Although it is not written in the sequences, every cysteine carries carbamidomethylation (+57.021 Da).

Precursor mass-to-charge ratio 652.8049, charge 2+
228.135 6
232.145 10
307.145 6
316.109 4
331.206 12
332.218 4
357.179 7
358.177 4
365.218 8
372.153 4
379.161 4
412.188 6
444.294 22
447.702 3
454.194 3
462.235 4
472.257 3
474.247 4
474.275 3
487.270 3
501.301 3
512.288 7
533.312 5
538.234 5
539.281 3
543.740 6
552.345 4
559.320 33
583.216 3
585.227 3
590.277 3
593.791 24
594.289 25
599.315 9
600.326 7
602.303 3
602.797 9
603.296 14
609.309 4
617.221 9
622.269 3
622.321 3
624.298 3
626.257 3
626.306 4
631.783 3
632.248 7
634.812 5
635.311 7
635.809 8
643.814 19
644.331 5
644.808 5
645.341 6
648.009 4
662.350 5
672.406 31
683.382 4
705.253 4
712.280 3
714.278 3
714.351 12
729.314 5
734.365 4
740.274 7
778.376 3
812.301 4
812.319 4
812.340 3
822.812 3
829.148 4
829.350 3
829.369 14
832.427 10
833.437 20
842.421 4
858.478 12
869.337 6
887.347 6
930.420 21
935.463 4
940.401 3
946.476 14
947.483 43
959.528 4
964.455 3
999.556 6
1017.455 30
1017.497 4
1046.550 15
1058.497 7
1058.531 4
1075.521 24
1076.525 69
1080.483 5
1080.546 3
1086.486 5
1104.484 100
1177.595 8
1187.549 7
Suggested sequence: TVSSTDDSFFAK
Conf.: very strong
Elemental formula: C57H85N13O22; Error: +1.6 ppm; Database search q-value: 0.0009; Measured neutral mass: 1303.595 Da; Order not fixed by the main ion series: T1-V2, F10-K12
Fragment ions: y3 +FAK (365.22), y4 +F (512.29), y5 +S (599.32), y6 +D (714.35), y7 +D (829.37), y8 +T (930.42), y9 +S (1017.46), y10 +S (1104.48), b9 (940.40), y7-NH3 (812.34), y10-H2O (1086.49), y10-H2O++ (543.74), b4-H2O (357.18)
Another precursor seems to contribute: KMSTPVEILCK/2 at m/z 653.35, with y2 (307.15), y4 (533.31), y5 (662.35), y7 (858.48), y8 (959.53), b9 (999.56), y9 (1046.55), y10 (1177.60)

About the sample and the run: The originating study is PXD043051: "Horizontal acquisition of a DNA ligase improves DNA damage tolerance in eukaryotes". Organism(s): Adineta vaga. Experimental condition: material: whole animal soluble protein extract. Proteins were cut into peptides with trypsin. Run on timsTOF Pro.